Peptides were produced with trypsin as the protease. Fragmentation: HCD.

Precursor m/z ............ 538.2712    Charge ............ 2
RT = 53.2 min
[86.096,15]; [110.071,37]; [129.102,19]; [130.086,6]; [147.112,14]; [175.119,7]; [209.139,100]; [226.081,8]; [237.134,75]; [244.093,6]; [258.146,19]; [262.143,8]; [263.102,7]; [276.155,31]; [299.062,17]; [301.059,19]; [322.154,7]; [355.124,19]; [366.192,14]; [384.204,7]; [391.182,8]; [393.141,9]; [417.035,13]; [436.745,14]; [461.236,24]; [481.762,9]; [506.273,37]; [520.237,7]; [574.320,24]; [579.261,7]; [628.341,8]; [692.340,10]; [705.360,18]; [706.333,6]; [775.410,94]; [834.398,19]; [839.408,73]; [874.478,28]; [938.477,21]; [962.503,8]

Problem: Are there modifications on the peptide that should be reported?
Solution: Yes (oxidation on M7).

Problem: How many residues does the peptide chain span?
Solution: A total of 8 residues.

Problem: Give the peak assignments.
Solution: 175.119 y1 +R, 322.154 y2 +M[+15.9949], 579.261 y4 +QE, 692.340 y5 +I, 839.408 y6 +F, 938.477 y7 +V, 237.134 b2 +HV, 384.204 b3 +F, 628.341 y5-CH4SO, 775.410 y6-CH4SO, 874.478 y7-CH4SO, 366.192 b3-H2O, 209.139 a2, 506.273 p-CH4SO++, 86.096 imm(L/I), 110.071 imm(H)

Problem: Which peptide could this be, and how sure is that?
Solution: HVFIQEM[+15.9949]R
Match probability: 0.99

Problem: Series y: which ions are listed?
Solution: y1, y2, y4, y5, y6 and y7.

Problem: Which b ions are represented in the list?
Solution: b2 and b3.

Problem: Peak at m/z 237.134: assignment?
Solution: The peak at m/z 237.134 comes from b2, that is, the first 2 residues (HV), charge 1+.

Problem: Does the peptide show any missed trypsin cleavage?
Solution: Zero missed sites.